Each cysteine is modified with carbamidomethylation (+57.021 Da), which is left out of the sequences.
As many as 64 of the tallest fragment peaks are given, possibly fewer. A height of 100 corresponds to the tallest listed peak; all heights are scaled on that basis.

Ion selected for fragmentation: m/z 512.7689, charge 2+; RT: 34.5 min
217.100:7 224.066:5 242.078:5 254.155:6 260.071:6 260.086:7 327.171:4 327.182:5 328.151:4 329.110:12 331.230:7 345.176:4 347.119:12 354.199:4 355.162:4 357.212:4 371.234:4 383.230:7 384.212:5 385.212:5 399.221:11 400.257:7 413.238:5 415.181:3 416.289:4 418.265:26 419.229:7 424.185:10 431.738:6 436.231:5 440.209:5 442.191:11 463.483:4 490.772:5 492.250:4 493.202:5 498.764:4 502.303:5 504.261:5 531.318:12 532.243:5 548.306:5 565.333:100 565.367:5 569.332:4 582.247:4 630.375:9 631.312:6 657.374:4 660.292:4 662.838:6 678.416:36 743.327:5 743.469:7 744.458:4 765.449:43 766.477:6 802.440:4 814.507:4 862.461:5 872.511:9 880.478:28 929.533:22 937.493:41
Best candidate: SGDSLFSIAK
Chance of being right: 0.99
Mods: none
Elemental formula: C45H73N11O16
Monoisotopic mass: 1023.5237 Da
Precursor mass error: -0.4 ppm
Cleavages seen: 7 of 9
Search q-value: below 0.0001
Source protein: Peptidase, M23/M37 family (BruAb1_0900, Q57DL9)
Residues: 202-211
Order not shown by the fragments: I8-K10
Matched peaks: 242.078 [b3-H2O], 260.086 [b3], 329.110 [b4-H2O], 331.230 [y3], 347.119 [b4], 383.230 [y7 2+], 400.257 [y4-H2O], 418.265 [y4], 419.229 [internal FSIA], 431.738 [y8-H2O 2+], 442.191 [b5-H2O], 504.261 [parent-NH3 2+], 548.306 [y5-NH3], 565.333 [y5], 678.416 [y6], 765.449 [y7], 862.461 [y8-H2O], 880.478 [y8], 937.493 [y9]

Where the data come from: The sample comes from Brucella abortus. The study characterises Mpc, a lipid transport complex with homology to the Mla and Pqi systems, in Brucella abortus, looking at its roles in envelope stress tolerance, macrophage survival and outer membrane vesicle lipid composition. This proteomics dataset is a Strep-tag pull-down of MpcA from a strain carrying chromosomal MpcA-StrepTag, used to identify its interaction partners. Enzyme used for proteolysis: trypsin. What were the spectra measured on? timsTOF Pro.